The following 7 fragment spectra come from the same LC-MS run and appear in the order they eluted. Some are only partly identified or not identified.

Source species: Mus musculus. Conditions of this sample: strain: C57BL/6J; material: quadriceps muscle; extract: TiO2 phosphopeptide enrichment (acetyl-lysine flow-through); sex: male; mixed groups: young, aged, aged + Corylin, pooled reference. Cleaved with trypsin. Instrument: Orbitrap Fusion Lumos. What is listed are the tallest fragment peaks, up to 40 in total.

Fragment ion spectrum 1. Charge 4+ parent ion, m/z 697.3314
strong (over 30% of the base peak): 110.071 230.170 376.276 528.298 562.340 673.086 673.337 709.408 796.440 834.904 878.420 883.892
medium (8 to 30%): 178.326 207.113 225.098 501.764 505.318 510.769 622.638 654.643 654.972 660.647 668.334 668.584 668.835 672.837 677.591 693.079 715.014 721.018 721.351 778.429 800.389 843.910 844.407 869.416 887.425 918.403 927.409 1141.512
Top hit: (tmt)-SQT(ph)PQ(deam)DTNRAEIDSHSFGEK(tmt), 0.65 or (tmt)-SQT(ph)PQDTN(deam)RAEIDSHSFGEK(tmt), 0.20
Precursor neutral mass: 2785.296 Da
Assigned peaks for the leading candidate:
- immonium H, 110.071
- int. SH, 225.098
- whole tag, 230.170
- y1, 376.276
- y7-18(2+), 501.764
- y2, 505.318
- y7(2+), 510.769
- b3-98, 528.298
- y3, 562.340
- prec-98(4+), 672.837
- prec-98(4+)+i, 673.086
- prec-98(4+)+2i, 673.337
- prec-17(4+), 693.079
- y4, 709.408
- y17(3+), 721.018
- y17(3+)+i, 721.351
- y5-18, 778.429
- y5, 796.440
- b13-98(2+), 834.904
- b6-98, 869.416
- b14-98(2+), 878.420
- b13(2+), 883.892
- b14-18(2+), 918.403
- b14(2+), 927.409

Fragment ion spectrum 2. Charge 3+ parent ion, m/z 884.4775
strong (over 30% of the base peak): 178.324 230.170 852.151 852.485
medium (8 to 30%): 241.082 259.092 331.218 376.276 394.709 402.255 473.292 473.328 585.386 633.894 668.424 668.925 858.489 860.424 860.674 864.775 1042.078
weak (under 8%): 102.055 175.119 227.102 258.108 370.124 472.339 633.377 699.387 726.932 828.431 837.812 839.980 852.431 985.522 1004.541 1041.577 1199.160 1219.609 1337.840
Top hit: (tmt)-TAAPEETSTTPS(ph)PQ(deam)K(tmt)IPK(tmt), 0.90
Formula: C105[13C]12H195N23[15N]3O40P | Precursor error: +1.2 ppm | Bond coverage: 9 of 17 | Precursor neutral mass: 2650.411 Da
Assigned peaks:
- immonium E, 102.055
- whole tag, 230.170
- b1, 331.218
- y1, 376.276
- b2, 402.255
- y4(2+), 472.339
- b3, 473.292
- y2, 473.328
- y6(2+), 585.386
- y8-98(2+), 668.424
- b5, 699.387
- b6, 828.431

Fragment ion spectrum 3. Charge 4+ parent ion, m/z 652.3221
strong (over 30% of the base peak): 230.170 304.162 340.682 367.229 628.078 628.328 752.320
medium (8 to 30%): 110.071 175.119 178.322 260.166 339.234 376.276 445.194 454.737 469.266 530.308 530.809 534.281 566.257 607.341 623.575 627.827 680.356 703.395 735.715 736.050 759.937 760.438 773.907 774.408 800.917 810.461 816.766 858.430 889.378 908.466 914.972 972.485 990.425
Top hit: (tmt)-HPTDLDAS(ph)K(tmt)ITHGQ(deam)FDER, 0.90
Formula: C104[13C]8H175N28[15N]2O39P | Precursor error: +0.5 ppm | Bond coverage: 9 of 17 | Precursor neutral mass: 2605.259 Da
Assigned peaks:
- immonium H, 110.071
- y1, 175.119
- whole tag, 230.170
- y2, 304.162
- a1, 339.234
- b4(2+), 340.682
- b1, 367.229
- y7(2+), 445.194
- b6(2+), 454.737
- y4, 566.257
- prec-98(4+), 627.827
- prec-98(4+)+i, 628.078
- prec-98(4+)+2i, 628.328
- b4, 680.356
- b9-98(2+), 703.395
- y6, 752.320
- b10-98(2+), 759.937
- b10-98(2+)+i, 760.438
- y12-98(2+), 800.917
- b11-98(2+), 810.461
- y13-98(2+), 858.430
- y7, 889.378
- b6, 908.466
- y14-98(2+), 914.972
- y15-98(2+), 972.485
- y8, 990.425

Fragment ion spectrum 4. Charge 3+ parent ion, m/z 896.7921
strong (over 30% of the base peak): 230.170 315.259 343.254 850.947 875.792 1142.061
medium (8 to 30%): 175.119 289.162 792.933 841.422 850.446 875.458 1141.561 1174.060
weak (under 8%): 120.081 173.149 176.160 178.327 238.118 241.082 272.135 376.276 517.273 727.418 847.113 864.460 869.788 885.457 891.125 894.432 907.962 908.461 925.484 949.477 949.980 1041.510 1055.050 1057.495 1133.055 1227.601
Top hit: (tmt)-IPSAEM(ox)N(deam)DK(tmt)GLYTFEVENR, 0.95
Formula: C112[13C]8H188N26[15N]2O39S | Precursor error: +1.0 ppm | Bond coverage: 11 of 18 | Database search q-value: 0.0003 | Precursor neutral mass: 2687.354 Da
Assigned peaks:
- immonium F, 120.081
- y1, 175.119
- whole tag, 230.170
- y2-17, 272.135
- y2, 289.162
- a1, 315.259
- b1, 343.254
- y4, 517.273
- b5, 727.418
- y11(2+), 792.933
- y12(2+), 850.446
- y12(2+)+i, 850.947
- prec-64(3+), 875.458
- y7, 894.432
- y13(2+), 907.962
- y13(2+)+i, 908.461
- b7-64, 925.484
- y8, 1057.495
- y10, 1227.601

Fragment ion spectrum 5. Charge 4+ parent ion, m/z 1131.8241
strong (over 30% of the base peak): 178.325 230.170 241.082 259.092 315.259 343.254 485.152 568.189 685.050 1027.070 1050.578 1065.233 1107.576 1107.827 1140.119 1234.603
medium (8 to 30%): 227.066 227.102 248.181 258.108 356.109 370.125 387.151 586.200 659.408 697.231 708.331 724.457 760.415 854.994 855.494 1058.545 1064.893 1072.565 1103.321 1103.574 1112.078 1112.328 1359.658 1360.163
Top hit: (tmt)-LPNGLGGPN(deam)GFPK(tmt)PAPEEGPPELNRQS(ph)PNSSSAATSVASR, 0.60
Precursor neutral mass: 4523.267 Da
Assigned peaks:
- whole tag, 230.170
- a1, 315.259
- b1, 343.254
- b5, 724.457
- b13(2+), 854.994
- b13(2+)+i, 855.494
- b9, 1050.578
- y13, 1234.603
- y27-98(2+), 1359.658
- y27-98(2+)+i, 1360.163

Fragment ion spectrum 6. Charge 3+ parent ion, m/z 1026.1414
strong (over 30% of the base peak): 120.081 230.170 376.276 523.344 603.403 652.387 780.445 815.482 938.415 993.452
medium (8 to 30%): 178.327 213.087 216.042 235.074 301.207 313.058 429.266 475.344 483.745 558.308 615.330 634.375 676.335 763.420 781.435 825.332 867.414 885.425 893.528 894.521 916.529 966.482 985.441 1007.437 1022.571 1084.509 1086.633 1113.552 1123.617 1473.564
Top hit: (tmt)-STEEC(mmts)LSY(ph)FGVSETTGLTPDQVK(tmt) at M+1, 0.50 or (tmt)-STEEC(mmts)LS(ph)YFGVSETTGLTPDQVK(tmt) at M+1, 0.30 or (tmt)-STEEC(mmts)LSYFGVS(ph)ETTGLTPDQVK(tmt) at M+1, 0.05
The site of the modification is ambiguous.
Precursor neutral mass: 3075.402 Da (M+1 peak)
Assigned peaks for the leading candidate:
- immonium F, 120.081
- immonium Y(ph), 216.042
- whole tag, 230.170
- y1, 376.276
- y2, 475.344
- y3, 603.403
- b4, 676.335
- y5, 815.482
- b5, 825.332
- y6, 916.529
- b6, 938.415
- b7-18, 1007.437
- y8, 1086.633

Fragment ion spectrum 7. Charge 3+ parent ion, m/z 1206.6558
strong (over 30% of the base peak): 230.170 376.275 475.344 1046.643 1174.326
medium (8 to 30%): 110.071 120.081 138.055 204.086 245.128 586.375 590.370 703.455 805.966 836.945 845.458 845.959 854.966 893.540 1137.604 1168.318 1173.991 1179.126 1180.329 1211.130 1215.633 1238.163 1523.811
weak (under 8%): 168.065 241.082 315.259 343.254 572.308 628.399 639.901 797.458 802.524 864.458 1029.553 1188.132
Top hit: (tmt)-IERPVS(ph)PLRDAEDVLGNAETVPFVLDVK(tmt) at M+1, 0.65 or (tmt)-IERPVS(ph)PLRDAEDVLGN(deam)AETVPFVLDVK(tmt), 0.20
Deamidation and a 13C precursor both add about 1 Da.
Precursor neutral mass: 3616.946 Da (M+1 peak)
Assigned peaks for the leading candidate:
- immonium F, 120.081
- whole tag, 230.170
- a1, 315.259
- b1, 343.254
- y1, 376.275
- y2, 475.344
- int. PFVLD, 572.308
- y3, 590.370
- b3, 628.399
- y4, 703.455
- y5, 802.524
- b13-98(2+), 845.458
- b13-98(2+)+i, 845.959
- b6-98, 893.540
- y7, 1046.643